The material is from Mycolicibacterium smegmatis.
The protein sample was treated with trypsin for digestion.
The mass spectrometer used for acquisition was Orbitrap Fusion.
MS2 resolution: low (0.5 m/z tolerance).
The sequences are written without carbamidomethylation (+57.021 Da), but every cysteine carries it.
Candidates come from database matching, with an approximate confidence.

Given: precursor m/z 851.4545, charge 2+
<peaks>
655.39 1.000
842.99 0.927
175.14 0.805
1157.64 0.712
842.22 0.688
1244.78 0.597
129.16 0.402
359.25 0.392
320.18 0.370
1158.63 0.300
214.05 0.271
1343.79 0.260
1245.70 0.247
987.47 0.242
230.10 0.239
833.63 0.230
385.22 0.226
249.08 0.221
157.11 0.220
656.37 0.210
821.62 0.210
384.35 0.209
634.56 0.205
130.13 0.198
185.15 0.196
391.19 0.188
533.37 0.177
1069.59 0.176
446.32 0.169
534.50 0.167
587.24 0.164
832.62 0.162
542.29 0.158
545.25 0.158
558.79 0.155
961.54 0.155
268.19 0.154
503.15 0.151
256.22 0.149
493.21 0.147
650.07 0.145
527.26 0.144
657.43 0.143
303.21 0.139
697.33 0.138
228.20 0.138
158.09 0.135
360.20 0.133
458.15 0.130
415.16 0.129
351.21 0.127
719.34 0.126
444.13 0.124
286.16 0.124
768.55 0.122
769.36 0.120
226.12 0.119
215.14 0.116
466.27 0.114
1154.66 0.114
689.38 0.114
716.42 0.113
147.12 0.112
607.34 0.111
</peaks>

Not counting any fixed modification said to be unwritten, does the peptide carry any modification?
Modifications to report: none.

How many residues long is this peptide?
16 amino acid residues.

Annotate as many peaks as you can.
{"175.14": "y_1 +R", "446.32": "y_4 +SLA", "533.37": "y_5 +S", "832.62": "y_8 +VAE", "961.54": "y_9 +E", "1157.64": "y_11 +PV", "1244.78": "y_12 +S", "1343.79": "y_13 +V", "230.10": "b_2 +TK", "458.15": "b_4 +EV", "545.25": "b_5 +S", "157.11": "y_1-18", "228.20": "y_2-18", "716.42": "y_7-17", "527.26": "b_5-18", "359.25": "y_3 or b_3", "842.22": "parent-18^2", "1158.63": "y_11 isotope", "1245.70": "y_12 isotope"}

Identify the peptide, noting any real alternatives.
TKEVSPVEVAESSLAR
Estimated probability: 0.98
Runners-up: n/a

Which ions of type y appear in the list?
y1, y4, y5, y8, y9, y11, y12 and y13.

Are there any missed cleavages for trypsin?
No cut occurred after K2, so the count is 1.

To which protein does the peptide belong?
Amidase (amiD, I7FF89), residues 17 to 32.

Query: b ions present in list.
b2, b4 and b5.